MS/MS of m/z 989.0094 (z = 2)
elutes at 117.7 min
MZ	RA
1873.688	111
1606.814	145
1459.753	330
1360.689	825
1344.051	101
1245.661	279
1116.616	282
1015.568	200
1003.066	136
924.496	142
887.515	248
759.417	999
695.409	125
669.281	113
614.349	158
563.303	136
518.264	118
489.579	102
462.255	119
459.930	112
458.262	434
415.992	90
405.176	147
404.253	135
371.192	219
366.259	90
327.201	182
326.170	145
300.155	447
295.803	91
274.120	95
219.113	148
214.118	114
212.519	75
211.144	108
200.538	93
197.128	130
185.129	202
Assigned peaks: 185.129 b2; 197.128 int PV; 219.113 int AF; 300.155 b3; 371.192 b4; 462.255 y4; 518.264 b5; 563.303 y5; 759.417 y7; 887.515 y8; 1015.568 y9; 1116.616 y10; 1245.661 y11; 1360.689 y12; 1459.753 y13; 1606.814 y14
Best hit: ALDAFVDETQKPVTGMVR - almost certain, 99%
Mods: none; Precursor mass error: +0.3 ppm; Explained intensity: 62%; Bond coverage: 12 of 17; Protein: Argininosuccinate synthase (argG, Q8KDE0); Position in protein: 325-342; Taxon: Chlorobaculum tepidum; Residues the ladder does not order: A1-L2, P12-V13, G15-R18

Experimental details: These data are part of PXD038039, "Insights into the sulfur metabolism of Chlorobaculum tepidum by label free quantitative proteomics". Sample: Chlorobaculum tepidum TLS. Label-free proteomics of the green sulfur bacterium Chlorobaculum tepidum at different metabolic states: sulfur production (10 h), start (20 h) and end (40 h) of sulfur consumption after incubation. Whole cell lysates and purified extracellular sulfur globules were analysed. Protease used: trypsin. Frag. method: HCD.